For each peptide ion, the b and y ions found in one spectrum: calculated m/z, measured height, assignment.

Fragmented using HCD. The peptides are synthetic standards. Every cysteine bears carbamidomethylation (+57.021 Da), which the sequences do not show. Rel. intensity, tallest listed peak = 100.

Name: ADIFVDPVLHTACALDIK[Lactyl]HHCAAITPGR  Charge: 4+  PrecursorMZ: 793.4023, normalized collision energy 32
[175.1190, 18] "y1",[187.0713, 25] "b2",[232.1404, 1] "y2",[300.1554, 61] "b3",[329.1932, 21] "y3",
[343.2032, 1] "y7(2+)",[430.2408, 12] "y4",[447.2238, 29] "b4",[543.3250, 4] "y5",[546.2922, 1] "b5",
[554.2911, 1] "y14(3+)",[560.2775, 1] "y10(2+)",[614.3621, 9] "y6",[685.3992, 3] "y7",[716.8775, 2] "y12(2+)",
[730.3735, 2] "b19(3+)",[734.3616, 1] "y19(3+)",[812.4136, 3] "b15(2+)",[837.4300, 2] "y22(3+)",[857.4404, 3] "b8",
[866.4516, 1] "y15(2+)",[875.7723, 100] "y23(3+)",[908.7951, 5] "y24(3+)",[914.4561, 40] "b24(3+)",[948.1387, 7] "b25(3+)",
[970.5244, 3] "b9",[982.4887, 4] "y9",[995.5126, 1] "y26(3+)",[1033.8550, 5] "y27(3+)",[1107.5834, 1] "b10",
[1157.5808, 1] "y20(2+)",[1208.6310, 1] "b11",[1255.6414, 1] "y22(2+)",[1279.1200, 1] "b22(2+)",[1279.6681, 1] "b12",
[1313.1549, 1] "y23(2+)",[1371.1805, 5] "b24(2+)",[1432.7478, 1] "y12"

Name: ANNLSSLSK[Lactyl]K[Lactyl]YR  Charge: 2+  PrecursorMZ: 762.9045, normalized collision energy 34
[175.1190, 12] "y1",[186.0873, 25] "b2",[300.1302, 30] "b3",[338.1823, 9] "y2",[413.2143, 5] "b4",
[500.2463, 2] "b5",[538.2984, 10] "y3",[556.8010, 1] "y8(2+)",[587.2784, 1] "b6",[670.3644, 2] "y10(2+)",
[738.4145, 10] "y4",[825.4465, 37] "y5",[938.5306, 17] "y6",[1025.5626, 41] "y7",[1112.5946, 100] "y8",
[1225.6787, 15] "y9",[1339.7216, 6] "y10"

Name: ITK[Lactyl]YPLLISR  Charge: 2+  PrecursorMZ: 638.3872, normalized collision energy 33
[175.1190, 6] "y1",[215.1390, 5] "b2",[262.1510, 4] "y2",[338.1892, 3] "b5(2+)",[349.7316, 4] "y6(2+)",
[375.2350, 4] "y3",[415.2551, 6] "b3",[431.2633, 2] "y7(2+)",[488.3191, 5] "y4",[531.3213, 1] "y8(2+)",
[551.3314, 1] "b9(2+)",[578.3184, 1] "b4",[581.8452, 1] "y9(2+)",[601.4032, 4] "y5",[675.3712, 1] "b5",
[698.4559, 100] "y6",[788.4553, 1] "b6",[861.5193, 55] "y7",[901.5393, 1] "b7",[1061.6354, 27] "y8",
[1162.6830, 8] "y9"

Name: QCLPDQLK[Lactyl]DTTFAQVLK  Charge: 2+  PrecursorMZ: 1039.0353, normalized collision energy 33
[147.1128, 63] "y1",[260.1969, 52] "y2",[359.2653, 30] "y3",[487.3239, 27] "y4",[558.3610, 51] "y5",
[705.4294, 31] "y6",[732.4089, 9] "y12(2+)",[806.4771, 22] "y7",[838.4487, 23] "y14(2+)",[894.9907, 17] "y15(2+)",
[907.5247, 56] "y8",[1022.5517, 67] "y9",[1055.5190, 12] "b8",[1222.6677, 90] "y10",[1335.7518, 50] "y11",
[1463.8104, 16] "y12",[1675.8901, 100] "y14"

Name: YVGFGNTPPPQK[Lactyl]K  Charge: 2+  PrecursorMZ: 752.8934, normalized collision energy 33
[147.1128, 4] "y1",[263.1390, 17] "b2",[320.1605, 16] "b3",[347.2289, 10] "y2",[383.7265, 3] "y6(2+)",
[467.2289, 1] "b4",[475.2875, 2] "y3",[524.2504, 1] "b5",[572.3402, 20] "y4",[638.2933, 1] "b6",
[669.3930, 41] "y5",[739.3409, 2] "b7",[766.4457, 100] "y6",[867.4935, 12] "y7",[981.5364, 4] "y8",
[1038.5579, 19] "y9",[1185.6262, 4] "y10",[1242.6477, 22] "y11",[1341.7162, 1] "y12"

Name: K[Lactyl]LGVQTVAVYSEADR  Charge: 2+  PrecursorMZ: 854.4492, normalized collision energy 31
[175.1190, 55] "y1",[314.2074, 12] "b2",[361.1830, 8] "y3",[371.2289, 100] "b3",[470.2973, 26] "b4",
[577.2576, 29] "y5",[598.3559, 11] "b5",[674.3614, 9] "b12(2+)",[697.8492, 3] "y13(2+)",[740.3210, 31] "y6",
[767.3934, 3] "b14(2+)",[839.3893, 25] "y7",[910.4265, 23] "y8",[1009.4949, 18] "y9",[1110.5426, 28] "y10",
[1131.6409, 3] "b10",[1218.6729, 4] "b11",[1238.6012, 47] "y11",[1394.6910, 64] "y13",[1418.7526, 7] "b13",
[1507.7751, 29] "y14"

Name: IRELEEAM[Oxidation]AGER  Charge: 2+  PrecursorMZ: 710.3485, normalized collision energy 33
[175.1190, 100] "y1",[270.1924, 26] "b2",[304.1616, 10] "y2",[361.1830, 17] "y3",[399.2350, 16] "b3",
[432.2201, 26] "y4",[494.7420, 7] "b8(2+)",[512.3191, 7] "b4",[530.2606, 7] "b9(2+)",[641.3617, 43] "b5",
[650.2927, 27] "y6",[770.4043, 33] "b6",[779.3352, 14] "y7",[841.4414, 28] "b7",[908.3778, 10] "y8",
[988.4768, 17] "b8",[1021.4619, 13] "y9",[1150.5045, 38] "y10",[1245.5780, 20] "b11"